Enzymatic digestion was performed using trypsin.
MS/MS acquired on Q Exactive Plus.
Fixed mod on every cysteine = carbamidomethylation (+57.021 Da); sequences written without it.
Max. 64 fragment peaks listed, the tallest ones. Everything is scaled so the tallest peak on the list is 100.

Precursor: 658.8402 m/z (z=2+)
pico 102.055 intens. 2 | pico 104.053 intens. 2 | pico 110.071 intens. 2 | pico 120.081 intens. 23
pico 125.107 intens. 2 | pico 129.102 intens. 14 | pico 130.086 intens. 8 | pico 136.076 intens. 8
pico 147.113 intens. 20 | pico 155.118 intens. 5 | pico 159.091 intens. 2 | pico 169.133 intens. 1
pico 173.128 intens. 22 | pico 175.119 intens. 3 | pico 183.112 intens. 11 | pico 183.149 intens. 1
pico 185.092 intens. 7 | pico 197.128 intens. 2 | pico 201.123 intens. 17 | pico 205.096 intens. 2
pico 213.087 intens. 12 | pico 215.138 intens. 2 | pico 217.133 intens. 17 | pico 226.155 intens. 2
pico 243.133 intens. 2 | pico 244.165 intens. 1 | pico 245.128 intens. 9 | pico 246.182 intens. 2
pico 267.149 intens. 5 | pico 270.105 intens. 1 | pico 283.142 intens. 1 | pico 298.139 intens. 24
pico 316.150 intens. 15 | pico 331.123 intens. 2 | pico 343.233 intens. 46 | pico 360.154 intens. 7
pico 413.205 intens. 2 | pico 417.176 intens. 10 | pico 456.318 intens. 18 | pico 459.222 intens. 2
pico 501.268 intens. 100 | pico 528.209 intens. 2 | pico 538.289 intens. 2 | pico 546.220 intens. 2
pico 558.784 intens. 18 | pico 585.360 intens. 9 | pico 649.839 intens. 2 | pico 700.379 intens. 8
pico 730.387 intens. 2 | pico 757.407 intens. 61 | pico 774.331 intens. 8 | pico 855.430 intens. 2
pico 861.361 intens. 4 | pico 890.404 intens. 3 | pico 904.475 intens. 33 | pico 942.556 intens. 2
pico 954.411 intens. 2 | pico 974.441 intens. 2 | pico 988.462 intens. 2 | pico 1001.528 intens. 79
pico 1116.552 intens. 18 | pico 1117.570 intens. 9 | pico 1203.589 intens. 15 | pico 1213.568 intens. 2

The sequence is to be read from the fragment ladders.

The precursor has m/z 658.8402 and charge 2+, which gives a neutral mass of 1315.666 Da.

Starting from water plus a proton (19.018), the y series reads from the C-terminus:
y1 147.113: +128.095 = K
y2 246.182: +99.069 = V
y3 343.233: +97.051 = P
y4 456.318: +113.085 = L/I
y5 585.360: +129.042 = E
y7 757.407: +172.047 = a gap that could be D + G
y8 904.475: +147.068 = F
y9 1001.528: +97.053 = P
y10 1116.552: +115.024 = D
y11 1203.589: +87.037 = S
The gap from the last y ion to the whole peptide (MH+) is 113.08, which corresponds to L/I

Start at 1.007 (a proton) and follow the b series from the N-terminus:
b2 201.123: +200.116 = a gap that could be L/I + S, or T + V
b3 316.150: +115.027 = D
b4 413.205: +97.055 = P
b? 861.361: +448.156 = residues left unassigned
b? 974.441: +113.080 = L/I
Between the last b ion and the whole peptide (MH+ - H2O): 324.22 = residues left unassigned

These singly charged ions give only part of the sequence: LSDPF<172.047>ELPVK. Any L could be I.

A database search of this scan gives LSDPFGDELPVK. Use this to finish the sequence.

172.047 = GD (calculated 172.048)
The whole peptide comes to 1315.666 Da, against 1315.666 measured.

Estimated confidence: almost certain
Matched peaks:
501.27 y9++
1001.53 y9+
757.41 y7+
343.23 y3+
904.48 y8+
298.14 b3-H2O+
120.08 immonium F
173.13 a2+
147.11 y1+
1116.55 y10+
558.78 y10++
456.32 y4+
201.12 b2+
217.13 int PF-CO
316.15 b3+
1203.59 y11+
129.10 y1-H2O+
213.09 int DP
183.11 b2-H2O+
417.18 int DPFG
585.36 y5+
245.13 int PF
130.09 y1-NH3+
360.15 int DPF
185.09 int DP-CO
861.36 b8+
102.06 immonium E
546.22 int PFGDE
413.21 b4+
197.13 int PV
246.18 y2+
974.44 b9+
215.14 int EL-CO
649.84 parent-H2O++
243.13 int EL
205.10 int FG
169.13 int PV-CO